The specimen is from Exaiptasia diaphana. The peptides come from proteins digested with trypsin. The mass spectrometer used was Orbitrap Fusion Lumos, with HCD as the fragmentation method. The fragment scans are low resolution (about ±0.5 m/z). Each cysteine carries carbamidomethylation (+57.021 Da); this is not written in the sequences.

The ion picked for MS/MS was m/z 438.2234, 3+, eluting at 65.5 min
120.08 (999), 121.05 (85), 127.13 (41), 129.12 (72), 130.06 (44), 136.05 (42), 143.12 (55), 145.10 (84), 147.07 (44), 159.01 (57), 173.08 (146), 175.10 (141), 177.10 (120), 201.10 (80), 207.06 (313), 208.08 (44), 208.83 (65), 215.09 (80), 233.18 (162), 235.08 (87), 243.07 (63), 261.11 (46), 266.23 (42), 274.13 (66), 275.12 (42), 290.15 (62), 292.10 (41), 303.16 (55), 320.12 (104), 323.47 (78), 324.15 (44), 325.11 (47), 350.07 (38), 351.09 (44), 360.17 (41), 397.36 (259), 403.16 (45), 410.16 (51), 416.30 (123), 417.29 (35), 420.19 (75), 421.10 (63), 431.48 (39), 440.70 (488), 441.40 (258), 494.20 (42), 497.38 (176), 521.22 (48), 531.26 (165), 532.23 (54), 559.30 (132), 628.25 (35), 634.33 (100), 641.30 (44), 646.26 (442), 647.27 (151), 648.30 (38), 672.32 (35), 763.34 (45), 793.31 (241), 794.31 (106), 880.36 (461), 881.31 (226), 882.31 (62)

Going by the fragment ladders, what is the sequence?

The precursor at m/z 438.2234, charge 3+, has a neutral mass of 1311.648 Da.

y ions: C-terminus first, starting mass water plus a proton (19.018):
y1 175.10: +156.08 = R
y2 303.16: +128.06 = K/Q
y3 416.30: +113.14 = L/I
y4 531.26: +114.96 = D
y5 646.26: +115.00 = D
y6 793.31: +147.05 = F
y7 880.36: +87.05 = S
Step from the last y ion to MH+: 432.30 = a stretch that the mass alone does not identify

The b series is read from the N-terminus and starts from a proton (1.007):
b2 173.08: +172.07 = perhaps A + T, or D + G (order unknown)
b3 320.12: +147.04 = F

b 320.12 plus y 880.36 differs from the neutral mass plus two protons by 113.18 = L/I

That gives {172.07}FLSFDDL(K/Q)R; these steps do not settle the rest. Each L may be isoleucine.

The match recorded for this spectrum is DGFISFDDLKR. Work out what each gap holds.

DG accounts for the 172.07 gap (calc. 172.048).
Its calculated mass is 1311.646 Da, and the precursor gives 1311.648.

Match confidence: almost certain, 99%
Fragment matches: {"120.08": "imm(F)", "145.10": "a2", "173.08": "b2", "175.10": "y1", "292.10": "a3", "303.16": "y2", "320.12": "b3", "397.36": "y6++", "416.30": "y3", "417.29": "y3 isotope", "440.70": "y7++", "497.38": "y8++", "531.26": "y4", "532.23": "y4 isotope", "646.26": "y5", "647.27": "y5 isotope", "793.31": "y6", "794.31": "y6 isotope", "880.36": "y7", "881.31": "y7 isotope"}